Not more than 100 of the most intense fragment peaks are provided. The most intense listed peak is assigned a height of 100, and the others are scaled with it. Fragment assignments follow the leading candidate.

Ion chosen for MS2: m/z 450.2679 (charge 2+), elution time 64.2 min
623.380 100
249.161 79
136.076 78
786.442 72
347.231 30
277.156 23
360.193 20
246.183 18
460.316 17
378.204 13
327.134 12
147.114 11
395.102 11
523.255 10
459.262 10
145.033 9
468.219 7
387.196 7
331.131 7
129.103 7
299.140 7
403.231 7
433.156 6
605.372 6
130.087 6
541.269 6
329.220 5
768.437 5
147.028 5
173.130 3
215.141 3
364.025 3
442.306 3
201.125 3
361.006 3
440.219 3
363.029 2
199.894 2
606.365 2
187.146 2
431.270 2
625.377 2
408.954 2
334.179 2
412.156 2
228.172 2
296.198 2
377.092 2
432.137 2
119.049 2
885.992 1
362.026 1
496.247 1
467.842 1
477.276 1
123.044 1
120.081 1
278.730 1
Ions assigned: y1+ = 147.114 | y2+ = 246.183 | y3+ = 347.231 | y4+ = 460.316 | y5+ = 623.380 | y6+ = 786.442 | b2+ = 277.156 | b3+ = 440.219 | y1-H2O+ = 129.103 | y1-NH3+ = 130.087 | y2-H2O+ = 228.172 | y3-H2O+ = 329.220 | y4-H2O+ = 442.306 | y5-H2O+ = 605.372 | y6-H2O+ = 768.437 | a2+ = 249.161 | int. TV-CO = 173.130 | int. LT-CO = 187.146 | int. TV = 201.125 | int. LT = 215.141 | int. YY-CO = 299.140 | int. YY = 327.134 | int. YLT-H2O = 360.193 | int. YLT = 378.204 | int. YLTV = 477.276 | int. YYLT = 541.269 | Imm-Y = 136.076
First choice: IYYLTVK
Estimated probability: 99%
Competing matches: none
Precursor mass error: +5.4 ppm | Protein match: Urea transporter 2 (SLC14A2, Q15849) | Location: 435-441 | Species: Homo sapiens | Precursor neutral mass: 898.521 Da | Residues the ladder does not order: none

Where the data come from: Taxon: Homo sapiens. Digestion: trypsin. Ion dissociation was performed by HCD.